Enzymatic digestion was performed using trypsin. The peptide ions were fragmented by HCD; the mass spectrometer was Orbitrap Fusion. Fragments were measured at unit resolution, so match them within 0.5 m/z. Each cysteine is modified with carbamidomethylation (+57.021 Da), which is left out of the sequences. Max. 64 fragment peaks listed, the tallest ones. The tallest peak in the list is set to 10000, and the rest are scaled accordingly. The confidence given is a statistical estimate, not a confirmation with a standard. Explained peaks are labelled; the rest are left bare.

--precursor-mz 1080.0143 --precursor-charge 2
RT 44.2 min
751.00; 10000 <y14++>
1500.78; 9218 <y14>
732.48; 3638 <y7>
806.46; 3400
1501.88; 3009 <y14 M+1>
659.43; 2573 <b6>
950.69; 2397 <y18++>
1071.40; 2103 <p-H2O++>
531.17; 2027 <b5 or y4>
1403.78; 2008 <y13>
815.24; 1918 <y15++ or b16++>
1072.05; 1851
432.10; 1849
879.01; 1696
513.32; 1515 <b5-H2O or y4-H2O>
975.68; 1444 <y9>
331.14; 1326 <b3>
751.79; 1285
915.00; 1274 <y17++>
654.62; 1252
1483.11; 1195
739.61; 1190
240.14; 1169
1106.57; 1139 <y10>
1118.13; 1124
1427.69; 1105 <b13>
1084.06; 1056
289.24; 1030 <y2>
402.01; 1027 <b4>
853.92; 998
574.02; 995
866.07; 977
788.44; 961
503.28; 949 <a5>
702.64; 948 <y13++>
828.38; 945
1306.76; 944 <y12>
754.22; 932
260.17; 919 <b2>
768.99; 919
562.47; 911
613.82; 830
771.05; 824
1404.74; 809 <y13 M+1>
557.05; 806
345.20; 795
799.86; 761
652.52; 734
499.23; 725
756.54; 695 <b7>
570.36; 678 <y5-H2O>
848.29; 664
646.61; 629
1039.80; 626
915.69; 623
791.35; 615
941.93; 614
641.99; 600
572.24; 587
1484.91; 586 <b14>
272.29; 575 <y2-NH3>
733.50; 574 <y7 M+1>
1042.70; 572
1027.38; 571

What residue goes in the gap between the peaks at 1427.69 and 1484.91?
The separation is 57.22, consistent with glycine (G) at residue mass 57.02.

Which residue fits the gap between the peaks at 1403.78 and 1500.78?
They sit 97.00 apart, and that matches proline (P) (residue mass 97.05).

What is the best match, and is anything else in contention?
VCAAEQPPLSMKDGSGLENR (prob. 99%)

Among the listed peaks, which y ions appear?
y2, y7, y9, y10, y12, y13, y14, y17 and y18.

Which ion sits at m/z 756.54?
m/z 756.54: b7, the first 7 residues (VCAAEQP), charge 1+.

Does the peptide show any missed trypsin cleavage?
1 missed: after K12.

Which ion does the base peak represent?
The peak at m/z 751.00 is assigned to y14++, which represents the last 14 residues (PPLSMKDGSGLENR), charge 2+.